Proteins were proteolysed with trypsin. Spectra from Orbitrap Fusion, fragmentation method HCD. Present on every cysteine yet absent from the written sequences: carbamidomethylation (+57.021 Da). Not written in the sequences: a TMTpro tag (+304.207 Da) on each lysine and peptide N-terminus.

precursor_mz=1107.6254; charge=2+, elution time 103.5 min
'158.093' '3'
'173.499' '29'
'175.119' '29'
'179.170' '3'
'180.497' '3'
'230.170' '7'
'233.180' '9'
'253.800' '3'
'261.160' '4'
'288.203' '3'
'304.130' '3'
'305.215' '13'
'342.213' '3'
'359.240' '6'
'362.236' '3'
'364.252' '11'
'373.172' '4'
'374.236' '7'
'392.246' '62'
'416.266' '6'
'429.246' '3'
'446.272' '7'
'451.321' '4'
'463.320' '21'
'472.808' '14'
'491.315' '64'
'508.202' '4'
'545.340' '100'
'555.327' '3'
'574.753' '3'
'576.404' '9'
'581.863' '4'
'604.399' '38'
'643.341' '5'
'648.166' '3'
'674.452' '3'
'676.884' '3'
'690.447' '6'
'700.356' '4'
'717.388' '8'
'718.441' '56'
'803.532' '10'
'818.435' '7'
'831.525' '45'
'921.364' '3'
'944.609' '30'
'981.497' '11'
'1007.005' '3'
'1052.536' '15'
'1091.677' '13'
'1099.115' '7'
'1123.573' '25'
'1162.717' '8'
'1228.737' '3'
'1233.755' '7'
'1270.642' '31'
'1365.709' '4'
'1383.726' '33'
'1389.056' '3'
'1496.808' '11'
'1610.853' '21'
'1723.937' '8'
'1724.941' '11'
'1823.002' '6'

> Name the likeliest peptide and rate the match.
1) SVINLLFAAYTGDVSALR [0.99]

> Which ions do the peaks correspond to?
158.093 = y1-17, 175.119 = y1, 261.160 = internal-LF, 288.203 = y2, 305.215 = cleaved tag, 342.213 = y3-17, 359.240 = y3, 364.252 = a1, 373.172 = internal-TGDV, 392.246 = b1, 429.246 = y4-17, 446.272 = y4, 463.320 = a2, 491.315 = b2, 545.340 = y5, 576.404 = a3, 604.399 = b3, 643.341 = y6-17, 690.447 = a4, 700.356 = y7-17, 717.388 = y7, 718.441 = b4, 803.532 = a5, 818.435 = y8, 831.525 = b5, 944.609 = b6, 981.497 = y9, 1052.536 = y10, 1091.677 = b7, 1099.115 = precursor-17(2+), 1123.573 = y11, 1162.717 = b8, 1233.755 = b9, 1270.642 = y12, 1365.709 = y13-18, 1383.726 = y13, 1496.808 = y14, 1610.853 = y15, 1723.937 = y16, 1724.941 = y16 M+1, 1823.002 = y17